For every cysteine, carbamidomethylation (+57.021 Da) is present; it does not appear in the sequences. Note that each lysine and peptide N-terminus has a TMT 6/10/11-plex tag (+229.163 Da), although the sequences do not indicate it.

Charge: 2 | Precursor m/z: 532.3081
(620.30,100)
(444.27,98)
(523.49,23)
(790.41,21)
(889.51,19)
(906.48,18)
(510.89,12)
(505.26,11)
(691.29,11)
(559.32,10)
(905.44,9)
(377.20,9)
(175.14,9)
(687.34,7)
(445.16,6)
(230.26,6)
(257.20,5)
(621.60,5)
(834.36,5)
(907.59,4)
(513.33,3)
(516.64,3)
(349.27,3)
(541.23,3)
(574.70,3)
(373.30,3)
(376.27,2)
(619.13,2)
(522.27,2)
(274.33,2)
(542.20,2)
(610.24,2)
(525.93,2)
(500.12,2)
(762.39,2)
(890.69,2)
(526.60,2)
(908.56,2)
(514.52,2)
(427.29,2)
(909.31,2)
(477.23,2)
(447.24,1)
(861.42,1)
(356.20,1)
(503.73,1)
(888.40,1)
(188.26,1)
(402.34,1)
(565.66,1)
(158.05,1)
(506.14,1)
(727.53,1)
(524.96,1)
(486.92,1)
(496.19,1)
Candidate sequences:
- FQN[Deamidated]AVVR, 0.99
PTMs: deamidation on N3 | Formula: C45[13C]4H79N12[15N]O13 | Precursor error: -0.8 ppm | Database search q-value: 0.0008
Fragment ions: 175.14: y1, 274.33: y2, 373.30: y3, 444.27: y4, 559.32: y5, 687.34: y6, 377.20: b1, 505.26: b2, 620.30: b3, 691.29: b4, 790.41: b5, 889.51: b6, 257.20: y2-NH3, 541.23: y5-H2O, 349.27: a1, 523.49: precursor-H2O++, 445.16: y4 M+1, 506.14: b2 M+1, 890.69: b6 M+1

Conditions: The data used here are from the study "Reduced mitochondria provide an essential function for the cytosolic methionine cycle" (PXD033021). The sample originates from Paratrimastix pyriformis. Sample conditions: material: cells; tmt channels: differential centrifugation subcellular fractions (LOPIT). The peptides result from digestion with trypsin. The spectra come from Orbitrap Fusion, and fragmentation was by CID. Fragment masses are of low resolution, good to about 0.5 m/z.